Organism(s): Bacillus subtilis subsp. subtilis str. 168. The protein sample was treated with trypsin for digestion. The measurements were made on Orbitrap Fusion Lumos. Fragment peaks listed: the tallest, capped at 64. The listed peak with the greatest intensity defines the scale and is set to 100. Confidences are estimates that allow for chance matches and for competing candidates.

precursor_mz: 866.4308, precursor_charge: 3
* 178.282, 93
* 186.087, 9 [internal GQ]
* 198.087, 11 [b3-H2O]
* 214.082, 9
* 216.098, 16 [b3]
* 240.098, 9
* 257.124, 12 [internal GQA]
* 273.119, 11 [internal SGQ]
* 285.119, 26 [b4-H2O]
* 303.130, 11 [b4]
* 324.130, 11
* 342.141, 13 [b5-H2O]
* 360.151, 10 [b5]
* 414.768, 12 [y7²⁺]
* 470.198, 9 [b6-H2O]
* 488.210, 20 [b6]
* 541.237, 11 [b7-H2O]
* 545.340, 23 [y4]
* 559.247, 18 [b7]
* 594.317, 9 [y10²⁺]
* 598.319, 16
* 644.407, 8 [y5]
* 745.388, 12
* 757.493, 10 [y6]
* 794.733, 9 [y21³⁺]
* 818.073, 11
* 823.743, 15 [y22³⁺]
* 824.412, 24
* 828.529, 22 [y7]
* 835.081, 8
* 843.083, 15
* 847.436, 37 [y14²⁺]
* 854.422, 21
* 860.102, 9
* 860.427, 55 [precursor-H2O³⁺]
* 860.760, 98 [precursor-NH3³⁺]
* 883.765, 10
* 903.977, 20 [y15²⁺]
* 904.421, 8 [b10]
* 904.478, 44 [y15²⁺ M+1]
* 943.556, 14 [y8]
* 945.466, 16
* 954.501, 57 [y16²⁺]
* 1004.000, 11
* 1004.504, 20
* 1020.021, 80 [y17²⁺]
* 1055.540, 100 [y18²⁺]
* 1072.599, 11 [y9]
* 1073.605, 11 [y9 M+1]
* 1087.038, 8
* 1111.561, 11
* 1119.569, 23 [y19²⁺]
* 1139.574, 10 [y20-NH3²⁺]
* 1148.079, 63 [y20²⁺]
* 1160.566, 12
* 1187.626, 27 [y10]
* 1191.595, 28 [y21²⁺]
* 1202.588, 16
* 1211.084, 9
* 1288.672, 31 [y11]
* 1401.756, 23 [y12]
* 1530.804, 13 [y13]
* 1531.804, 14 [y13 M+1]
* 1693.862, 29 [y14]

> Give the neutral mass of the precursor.
A neutral mass of 2596.271 Da follows from (m/z − 1.00728) × 3.

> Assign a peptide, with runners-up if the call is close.
AGSSGQAMTIYELTDEDALVRLEK, 0.99